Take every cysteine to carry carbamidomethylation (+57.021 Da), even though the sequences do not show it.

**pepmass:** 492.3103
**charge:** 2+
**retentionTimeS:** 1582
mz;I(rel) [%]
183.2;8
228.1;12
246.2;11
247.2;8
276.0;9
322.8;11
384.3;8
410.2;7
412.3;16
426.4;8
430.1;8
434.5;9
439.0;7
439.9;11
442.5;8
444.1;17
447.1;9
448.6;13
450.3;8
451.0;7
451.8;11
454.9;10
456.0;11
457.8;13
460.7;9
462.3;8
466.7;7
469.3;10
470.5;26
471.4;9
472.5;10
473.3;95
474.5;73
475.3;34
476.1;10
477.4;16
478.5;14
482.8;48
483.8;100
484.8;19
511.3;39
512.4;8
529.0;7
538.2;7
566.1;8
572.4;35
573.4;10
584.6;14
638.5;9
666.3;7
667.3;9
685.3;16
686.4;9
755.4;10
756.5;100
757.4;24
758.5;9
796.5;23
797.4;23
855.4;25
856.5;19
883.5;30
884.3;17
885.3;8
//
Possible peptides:
- KVALVPSGGR (0.99)
Chemical formula: C43H78N14O12
Bond coverage: 5 of 9
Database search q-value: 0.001
Residues the ladder does not order: P6-R10
Matched peaks:
mz,ion
384.3,a4
412.3,b4
473.3,y5
482.8,prec-H2O++
511.3,b5
512.4,b5 13C
572.4,y6
573.4,y6 13C
685.3,y7
686.4,y7 13C
756.5,y8
757.4,y8 13C
855.4,y9

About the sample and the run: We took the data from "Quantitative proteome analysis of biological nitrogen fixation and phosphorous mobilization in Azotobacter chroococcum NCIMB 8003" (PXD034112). Sample conditions: organism: Azotobacter chroococcum; strain: NCIMB 8003; material: cells. enzyme=trypsin. Spectra were recorded on Orbitrap Fusion using CID fragmentation. MS2 resolution: low (0.5 m/z tolerance).